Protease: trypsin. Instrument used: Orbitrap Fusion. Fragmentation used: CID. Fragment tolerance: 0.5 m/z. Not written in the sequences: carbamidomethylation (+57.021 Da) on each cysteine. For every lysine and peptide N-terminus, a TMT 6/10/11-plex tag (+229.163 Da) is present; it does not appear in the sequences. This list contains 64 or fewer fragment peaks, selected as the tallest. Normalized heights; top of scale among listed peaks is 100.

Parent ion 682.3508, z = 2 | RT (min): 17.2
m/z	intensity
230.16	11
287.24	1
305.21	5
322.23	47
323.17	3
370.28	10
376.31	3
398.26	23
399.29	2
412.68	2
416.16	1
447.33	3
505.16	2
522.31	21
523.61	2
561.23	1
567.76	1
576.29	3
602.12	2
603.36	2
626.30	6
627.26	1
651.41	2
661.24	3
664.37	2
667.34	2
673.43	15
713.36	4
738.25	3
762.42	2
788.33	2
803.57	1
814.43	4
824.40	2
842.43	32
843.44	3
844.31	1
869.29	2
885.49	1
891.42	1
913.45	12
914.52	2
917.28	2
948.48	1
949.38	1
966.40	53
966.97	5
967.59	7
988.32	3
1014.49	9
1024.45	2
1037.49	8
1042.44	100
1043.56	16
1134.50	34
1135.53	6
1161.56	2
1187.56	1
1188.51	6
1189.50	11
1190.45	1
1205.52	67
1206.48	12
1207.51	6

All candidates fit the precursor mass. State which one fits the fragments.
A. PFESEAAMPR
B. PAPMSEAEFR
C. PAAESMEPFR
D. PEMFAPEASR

Option B.

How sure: very high
Peak annotations: 1042.44: b8, 966.40: y8, 322.23: y2, 842.43: b6, 398.26: b2, 522.31: y4, 1043.56: b8 isotope, 673.43: p-H2O(2+), 913.45: b7, 1189.50: b9, 370.28: a2, 1014.49: a8, 1037.49: y9, 626.30: b4, 305.21: y2-NH3, 713.36: b5, 814.43: a6, 843.44: b6 isotope, 738.25: y6, 824.40: b6-H2O, 399.29: b2 isotope, 914.52: b7 isotope, 1190.45: b9 isotope, 627.26: b4 isotope